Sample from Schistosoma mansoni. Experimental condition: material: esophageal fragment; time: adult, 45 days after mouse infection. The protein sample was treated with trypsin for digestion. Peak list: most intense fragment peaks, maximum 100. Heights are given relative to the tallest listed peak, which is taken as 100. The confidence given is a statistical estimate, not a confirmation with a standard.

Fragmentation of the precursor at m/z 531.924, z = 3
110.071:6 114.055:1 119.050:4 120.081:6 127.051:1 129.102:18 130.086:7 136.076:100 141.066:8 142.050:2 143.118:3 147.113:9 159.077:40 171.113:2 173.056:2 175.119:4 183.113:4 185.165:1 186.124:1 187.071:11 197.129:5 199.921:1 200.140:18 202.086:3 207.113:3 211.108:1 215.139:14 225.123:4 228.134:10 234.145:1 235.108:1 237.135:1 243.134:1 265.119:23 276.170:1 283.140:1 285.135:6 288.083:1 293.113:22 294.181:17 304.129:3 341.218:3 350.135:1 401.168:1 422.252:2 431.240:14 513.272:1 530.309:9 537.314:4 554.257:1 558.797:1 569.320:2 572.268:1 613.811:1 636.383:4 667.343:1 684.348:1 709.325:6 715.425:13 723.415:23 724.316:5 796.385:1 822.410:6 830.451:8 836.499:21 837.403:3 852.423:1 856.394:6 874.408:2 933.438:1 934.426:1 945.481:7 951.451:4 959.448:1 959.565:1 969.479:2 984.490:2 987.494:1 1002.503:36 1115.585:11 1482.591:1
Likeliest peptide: DAYELGDDGKVHFK
Reliability: 0.99
Mods: none; Calculated mass: 1592.7471 Da; Matched intensity: 70%; Cleavages seen: 11 of 13; Protein: Putative heat shock protein (G4V8X9); Organism: Schistosoma mansoni; Neutral mass: 1592.750 Da; Residues whose order the peaks leave open: D1-A2, G9-K10
Peaks accounted for: 147.113 = y1 | 294.181 = y2 | 431.240 = y3 | 530.309 = y4 | 715.425 = y6 | 830.451 = y7 | 945.481 = y8 | 1002.503 = y9 | 1115.585 = y10 | 187.071 = b2 | 350.135 = b3 | 129.102 = y1-H2O | 130.086 = y1-NH3 | 276.170 = y2-H2O | 984.490 = y9-H2O | 613.811 = y11-H2O++ | 159.077 = a2 | 143.118 = int. LG-CO | 171.113 = int. LG | 173.056 = int. GD | 186.124 = int. GK | 207.113 = int. AY-CO | 215.139 = int. EL-CO | 225.123 = int. EL-H2O | 235.108 = int. AY | 237.135 = int. VH | 243.134 = int. EL | 265.119 = int. YE-CO | 285.135 = int. HF | 288.083 = int. GDD | 293.113 = int. YE | 401.168 = int. LGDD | 422.252 = int. GKVH | 110.071 = immonium H | 120.081 = immonium F | 136.076 = immonium Y